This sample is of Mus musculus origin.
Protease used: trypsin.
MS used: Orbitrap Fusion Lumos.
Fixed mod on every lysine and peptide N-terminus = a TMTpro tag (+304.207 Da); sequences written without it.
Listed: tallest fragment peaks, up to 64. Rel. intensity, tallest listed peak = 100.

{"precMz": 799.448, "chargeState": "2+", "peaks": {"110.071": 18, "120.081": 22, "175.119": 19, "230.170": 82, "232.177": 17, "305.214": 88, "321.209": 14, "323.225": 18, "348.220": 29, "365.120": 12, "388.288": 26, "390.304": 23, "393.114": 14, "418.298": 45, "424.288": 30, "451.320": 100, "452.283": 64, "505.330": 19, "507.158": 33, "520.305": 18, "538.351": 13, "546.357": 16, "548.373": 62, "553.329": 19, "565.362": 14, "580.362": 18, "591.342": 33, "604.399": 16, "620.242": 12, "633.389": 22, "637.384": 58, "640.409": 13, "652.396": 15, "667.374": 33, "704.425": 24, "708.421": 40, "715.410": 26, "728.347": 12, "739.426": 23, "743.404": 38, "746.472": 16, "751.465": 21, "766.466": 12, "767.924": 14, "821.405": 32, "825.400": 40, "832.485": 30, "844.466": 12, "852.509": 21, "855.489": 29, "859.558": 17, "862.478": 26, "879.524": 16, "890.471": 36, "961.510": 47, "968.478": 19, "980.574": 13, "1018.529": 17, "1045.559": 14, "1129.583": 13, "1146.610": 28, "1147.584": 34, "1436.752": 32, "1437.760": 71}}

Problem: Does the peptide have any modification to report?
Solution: Yes; oxidation to kynurenine on W3.

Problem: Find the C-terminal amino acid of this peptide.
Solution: Lysine, K.

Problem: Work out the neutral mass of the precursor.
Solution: Neutral mass: 1596.881 Da; formula: (m/z − 1.00728) × 2.

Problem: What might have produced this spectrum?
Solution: FTW[Trp->Kynurenin]FAGEK, good, 90%

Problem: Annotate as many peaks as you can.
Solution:
immonium F	120.081
tag ion	305.214
a1	424.288
y1	451.320
b1	452.283
b2	553.329
y2	580.362
y3	637.384
y4	708.421
a3	715.410
b3	743.404
y5	855.489
a4	862.478
b4	890.471
b5	961.510
b6	1018.529
y6	1045.559
y7	1146.610

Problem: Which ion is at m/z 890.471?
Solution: Assignment for m/z 890.471: b4, i.e. the first 4 residues (FTWF), charge 1+.

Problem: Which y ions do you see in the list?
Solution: y1, y2, y3, y4, y5, y6 and y7.

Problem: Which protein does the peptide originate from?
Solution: Glutathione S-transferase Mu 5 (Gstm5, P48774), residues 148 to 155.

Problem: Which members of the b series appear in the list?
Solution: b1, b2, b3, b4, b5 and b6.